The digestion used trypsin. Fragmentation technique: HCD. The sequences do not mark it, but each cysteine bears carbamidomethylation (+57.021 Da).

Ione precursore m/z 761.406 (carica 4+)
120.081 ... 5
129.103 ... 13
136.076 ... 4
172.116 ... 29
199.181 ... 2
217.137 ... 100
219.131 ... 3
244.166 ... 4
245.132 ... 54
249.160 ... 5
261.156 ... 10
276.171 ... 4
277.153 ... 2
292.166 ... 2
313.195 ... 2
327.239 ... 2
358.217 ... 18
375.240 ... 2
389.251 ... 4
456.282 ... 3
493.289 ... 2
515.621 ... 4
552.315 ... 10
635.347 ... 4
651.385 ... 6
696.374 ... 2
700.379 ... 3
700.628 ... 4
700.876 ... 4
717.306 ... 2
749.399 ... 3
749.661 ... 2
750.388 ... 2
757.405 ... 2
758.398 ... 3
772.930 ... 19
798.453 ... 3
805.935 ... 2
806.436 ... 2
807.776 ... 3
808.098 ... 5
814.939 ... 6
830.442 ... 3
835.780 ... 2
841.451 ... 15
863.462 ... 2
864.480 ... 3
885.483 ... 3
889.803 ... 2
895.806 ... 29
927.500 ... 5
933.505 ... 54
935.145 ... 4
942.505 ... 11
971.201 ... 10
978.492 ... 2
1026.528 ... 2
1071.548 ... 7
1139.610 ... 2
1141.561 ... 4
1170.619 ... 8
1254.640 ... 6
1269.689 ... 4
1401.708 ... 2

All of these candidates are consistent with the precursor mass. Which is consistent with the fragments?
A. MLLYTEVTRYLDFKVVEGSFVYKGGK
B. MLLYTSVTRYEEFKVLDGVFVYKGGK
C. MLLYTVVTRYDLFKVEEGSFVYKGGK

Choice A, MLLYTEVTRYLDFKVVEGSFVYKGGK. Matches (b and y ions) = 20 for A, 12 for B and 15 for C.

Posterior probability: 99%
Assigned peaks: 217.137 a2, 245.132 b2, 933.505 y24+++, 895.806 y23+++, 772.930 y14++, 358.217 b3, 841.451 y22+++, 129.103 y1-H2O, 942.505 y9, 261.156 y3, 971.201 y25+++, 552.315 y5, 1170.619 y11, 1071.548 y10, 651.385 y6, 249.160 int(LY-CO), 120.081 immonium F, 635.347 y12++, 1269.689 y12, 389.251 y4, 700.876 y24++++ 13C2, 136.076 immonium Y, 276.171 int(FK), 700.628 y24++++ 13C, 515.621 y14+++, 700.379 y24++++, 798.453 y7, 885.483 y8, 456.282 int(KVVE), 830.442 y15++, 292.166 int(YK), 277.153 int(LY), 327.239 int(KVV), 375.240 int(FKV)